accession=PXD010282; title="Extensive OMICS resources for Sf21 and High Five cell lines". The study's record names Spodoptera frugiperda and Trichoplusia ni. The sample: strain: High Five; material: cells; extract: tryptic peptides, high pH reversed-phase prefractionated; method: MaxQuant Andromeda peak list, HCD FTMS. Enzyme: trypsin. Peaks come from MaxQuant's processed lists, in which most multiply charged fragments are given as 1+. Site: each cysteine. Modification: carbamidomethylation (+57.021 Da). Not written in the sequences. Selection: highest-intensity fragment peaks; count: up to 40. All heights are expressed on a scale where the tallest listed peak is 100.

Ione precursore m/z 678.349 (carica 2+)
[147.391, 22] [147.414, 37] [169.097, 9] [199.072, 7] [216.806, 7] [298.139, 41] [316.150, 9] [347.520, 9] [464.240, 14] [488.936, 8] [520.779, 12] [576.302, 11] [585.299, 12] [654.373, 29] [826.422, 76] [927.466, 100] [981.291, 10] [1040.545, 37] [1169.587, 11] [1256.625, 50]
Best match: VSELTGDHQLTR - 0.99
Mods: none
Chemical formula: C56H94N18O21
Backbone bonds with an ion: 6 of 11
Residues the ladder does not order: G6-D7, H8-R12
Fragment assignments:
169.10  b_2-H2O
298.14  b_3-H2O
316.15  b_3
464.24  y_8 2+
520.78  y_9 2+
576.30  y_10-H2O 2+
585.30  y_10 2+
654.37  y_5
826.42  y_7
927.47  y_8
1040.55  y_9
1169.59  y_10
1256.63  y_11